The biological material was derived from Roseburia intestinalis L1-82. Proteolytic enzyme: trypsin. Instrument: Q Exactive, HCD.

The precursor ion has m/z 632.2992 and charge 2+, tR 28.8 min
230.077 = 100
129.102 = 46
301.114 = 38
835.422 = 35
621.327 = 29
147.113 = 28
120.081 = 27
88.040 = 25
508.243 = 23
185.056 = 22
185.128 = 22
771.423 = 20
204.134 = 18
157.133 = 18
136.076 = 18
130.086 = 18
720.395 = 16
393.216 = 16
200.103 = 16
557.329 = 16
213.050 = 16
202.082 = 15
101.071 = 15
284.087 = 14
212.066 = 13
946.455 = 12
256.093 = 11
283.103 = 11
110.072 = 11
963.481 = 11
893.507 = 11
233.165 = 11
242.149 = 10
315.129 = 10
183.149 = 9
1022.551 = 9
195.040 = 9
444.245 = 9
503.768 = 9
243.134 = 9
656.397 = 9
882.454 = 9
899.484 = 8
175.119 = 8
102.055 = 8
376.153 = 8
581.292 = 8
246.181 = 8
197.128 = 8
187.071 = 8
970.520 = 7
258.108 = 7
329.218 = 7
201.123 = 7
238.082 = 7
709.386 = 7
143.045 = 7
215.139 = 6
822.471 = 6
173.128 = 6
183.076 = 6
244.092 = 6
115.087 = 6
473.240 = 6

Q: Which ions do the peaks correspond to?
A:
147.113	y1
246.181	y2
393.216	y3
508.243	y4
621.327	y5
720.395	y6
835.422	y7
963.481	y8
230.077	b2
301.114	b3
129.102	y1-H2O
130.086	y1-NH3
329.218	y3-CH4SO
444.245	y4-CH4SO
557.329	y5-CH4SO
656.397	y6-CH4SO
771.423	y7-CH4SO
899.484	y8-CH4SO
946.455	y8-NH3
473.240	y8-H2O++
970.520	y9-CH4SO
212.066	b2-H2O
213.050	b2-NH3
283.103	b3-H2O
284.087	b3-NH3
88.040	a1
202.082	a2
200.103	internal AQ
244.092	internal QD
315.129	internal AQD
376.153	internal LDM(ox)
101.071	Imm-Q

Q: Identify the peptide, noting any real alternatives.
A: DNAQDVLDM(ox)VK
Certainty: high, 99%

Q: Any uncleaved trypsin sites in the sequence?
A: No.